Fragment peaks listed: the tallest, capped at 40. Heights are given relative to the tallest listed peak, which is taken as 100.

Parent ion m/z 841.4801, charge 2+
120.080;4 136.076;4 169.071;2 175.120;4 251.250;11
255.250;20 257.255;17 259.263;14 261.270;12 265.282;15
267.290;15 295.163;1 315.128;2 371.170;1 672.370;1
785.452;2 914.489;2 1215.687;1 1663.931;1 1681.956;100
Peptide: [TMTpro]-YGFIEGQVVIPR
Assignment confidence: high
Molecular formula: C73[13C]7H125N17[15N]2O20 | Theoretical neutral mass: 1680.9524 Da | Explained intensity: 51% | Bond coverage: 4 of 11 | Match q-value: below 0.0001 | Precursor neutral mass: 1680.946 Da | Residues whose order the peaks leave open: Y1-F3, G6-P11
Fragment assignments: 175.120: y1 | 672.370: b3 | 785.452: b4 | 914.489: b5 | 1681.956: precursor | 120.080: imm. F | 136.076: imm. Y

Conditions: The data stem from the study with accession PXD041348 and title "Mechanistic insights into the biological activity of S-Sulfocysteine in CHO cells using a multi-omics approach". Derived from Cricetulus griseus. Experimental condition: run type: fraction series; strain: CHO-K1 GS; material: cells; extract: tryptic peptides, high pH reversed-phase fraction; fraction: fraction 3. Proteins were subjected to digestion with trypsin. The instrument used was timsTOF Pro.